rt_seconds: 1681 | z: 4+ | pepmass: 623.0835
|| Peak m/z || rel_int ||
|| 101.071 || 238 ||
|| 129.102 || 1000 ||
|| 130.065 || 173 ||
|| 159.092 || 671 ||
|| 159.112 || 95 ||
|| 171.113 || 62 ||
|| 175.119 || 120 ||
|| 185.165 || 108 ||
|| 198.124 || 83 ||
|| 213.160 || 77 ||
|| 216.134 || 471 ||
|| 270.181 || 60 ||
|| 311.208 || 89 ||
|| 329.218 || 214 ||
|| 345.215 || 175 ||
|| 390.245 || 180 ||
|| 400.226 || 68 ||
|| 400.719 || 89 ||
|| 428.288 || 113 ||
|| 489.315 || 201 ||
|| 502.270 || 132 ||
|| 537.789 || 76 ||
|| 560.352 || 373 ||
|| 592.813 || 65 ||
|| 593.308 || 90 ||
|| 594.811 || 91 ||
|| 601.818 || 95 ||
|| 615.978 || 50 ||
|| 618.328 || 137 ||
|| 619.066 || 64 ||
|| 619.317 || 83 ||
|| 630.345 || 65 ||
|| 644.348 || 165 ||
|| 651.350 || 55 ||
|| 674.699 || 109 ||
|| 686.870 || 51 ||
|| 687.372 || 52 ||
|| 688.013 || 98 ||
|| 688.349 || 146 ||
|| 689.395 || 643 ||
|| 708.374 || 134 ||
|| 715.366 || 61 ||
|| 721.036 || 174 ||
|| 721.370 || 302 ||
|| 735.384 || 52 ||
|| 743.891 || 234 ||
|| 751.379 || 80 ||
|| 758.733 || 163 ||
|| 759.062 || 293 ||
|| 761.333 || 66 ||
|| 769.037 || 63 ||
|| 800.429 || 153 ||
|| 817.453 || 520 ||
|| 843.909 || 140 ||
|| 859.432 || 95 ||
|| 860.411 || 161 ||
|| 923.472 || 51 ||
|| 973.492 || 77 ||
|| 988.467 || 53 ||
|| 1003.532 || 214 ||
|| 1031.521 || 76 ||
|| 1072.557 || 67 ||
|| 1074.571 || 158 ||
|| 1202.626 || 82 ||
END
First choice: SKIVTDKSEEAVQAWQEAVSKR
Confidence: high, 99%
Mods: none
Molecular formula: C107H177N31O37
Calculated mass: 2488.2922 Da
Mass error: +5.1 ppm
Matched intensity: 73%
Bond coverage: 16 of 21
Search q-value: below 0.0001
Protein's organism: Akkermansia muciniphila
Neutral mass: 2488.305 Da
Order not shown by the fragments: S1-K2, T5-D6, S8-E10, S20-K21
Peak annotations: {"immonium Q": 101.07, "immonium W": 159.09, "int. AV": 171.11, "y1": 175.12, "int. IV-CO": 185.17, "b2-H2O": 198.12, "int. IV": 213.16, "b2": 216.13, "b3-H2O": 311.21, "b3": 329.22, "y3": 390.25, "y7-H2O 2+": 400.23, "y7-NH3 2+": 400.72, "b4": 428.29, "y4": 489.32, "y8 2+": 502.27, "y9 2+": 537.79, "y5": 560.35, "y10-H2O 2+": 592.81, "y10-NH3 2+": 593.31, "b11 2+": 594.81, "y10 2+": 601.82, "b12 2+": 644.35, "y11 2+": 651.35, "y12 2+": 686.87, "y12 2+ iso1": 687.37, "y18 3+": 688.01, "y18 3+ iso1": 688.35, "y6": 689.40, "b13 2+": 708.37, "y19 3+": 721.04, "y19 3+ iso1": 721.37, "b14-NH3 2+": 735.38, "b14 2+": 743.89, "y20 3+": 758.73, "y20 3+ iso1": 759.06, "y7-NH3": 800.43, "y7": 817.45, "y15 2+": 859.43, "y16 2+": 923.47, "y8": 1003.53, "y18 2+": 1031.52, "y9": 1074.57, "y10": 1202.63}

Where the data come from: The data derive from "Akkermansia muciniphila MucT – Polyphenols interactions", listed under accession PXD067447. Species: Akkermansia muciniphila ATCC BAA-835. Experimental condition: strain: MucT (ATCC BAA-835); material: cells; medium: basal medium; treatment: vehicle control; time: 21 h. Protease used: trypsin. Fragmentation: HCD; instrument: Orbitrap Exploris 480.